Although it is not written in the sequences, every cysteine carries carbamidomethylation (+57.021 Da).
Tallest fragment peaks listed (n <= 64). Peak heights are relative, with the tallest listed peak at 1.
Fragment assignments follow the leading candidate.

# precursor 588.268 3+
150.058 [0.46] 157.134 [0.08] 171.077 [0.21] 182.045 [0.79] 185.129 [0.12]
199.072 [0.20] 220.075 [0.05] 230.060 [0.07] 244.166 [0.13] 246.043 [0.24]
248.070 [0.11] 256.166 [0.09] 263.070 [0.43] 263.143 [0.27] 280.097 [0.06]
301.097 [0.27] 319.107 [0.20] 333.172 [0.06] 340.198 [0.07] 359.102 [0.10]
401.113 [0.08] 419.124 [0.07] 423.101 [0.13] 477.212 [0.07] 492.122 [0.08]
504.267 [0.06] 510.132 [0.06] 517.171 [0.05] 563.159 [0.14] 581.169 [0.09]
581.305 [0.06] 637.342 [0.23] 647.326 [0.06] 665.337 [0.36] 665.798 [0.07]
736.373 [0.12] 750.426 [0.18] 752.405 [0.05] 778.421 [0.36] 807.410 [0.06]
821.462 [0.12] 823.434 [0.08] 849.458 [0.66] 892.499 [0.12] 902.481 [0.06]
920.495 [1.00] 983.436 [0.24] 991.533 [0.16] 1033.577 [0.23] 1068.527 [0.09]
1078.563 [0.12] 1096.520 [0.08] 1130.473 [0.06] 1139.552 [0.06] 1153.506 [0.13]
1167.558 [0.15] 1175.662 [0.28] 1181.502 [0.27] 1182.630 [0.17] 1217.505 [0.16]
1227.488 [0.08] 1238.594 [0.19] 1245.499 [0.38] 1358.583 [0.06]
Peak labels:
150.058 y1
263.143 y2
1182.630 y12
263.070 b2
423.101 b3
510.132 b4
581.169 b5
1245.499 b12
1358.583 b13
199.072 b2-CH4SO
359.102 b3-CH4SO
492.122 b4-H2O
517.171 b5-CH4SO
563.159 b5-H2O
1181.502 b12-CH4SO
1227.488 b12-H2O
1217.505 a12
256.166 int IAA
301.097 int CSA-H2O
319.107 int CSA
340.198 int PGGK
Potential peptides: {"DM[Oxidation]CSAPGGKTSHIAALM": "99%"}
Molecular formula: C71H119N21O25S3
Explained intensity: 33%
Protein match: 26S rRNA (cytosine-C(5))-methyltransferase nsun-1 (nsun-1, Q9TYV5)
Taxon: Caenorhabditis elegans
Observed mass: 1761.782 Da

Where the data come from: Source species: Caenorhabditis elegans. Sample details: strain: syp-4::ha(ie29); gfp::cosa-1(meIs8); genotype: HA-tagged SYP-4, GFP-tagged COSA-1; material: meiotic nuclei from germline; time: young adult (48 hours after L1); medium: peptone-enriched nematode growth medium with E. coli OP50; treatment: bait: anti-HA antibody (SYP-4::HA); extract: anti-HA immunoprecipitation, in-gel digestion. The proteins were cleaved with chymotrypsin.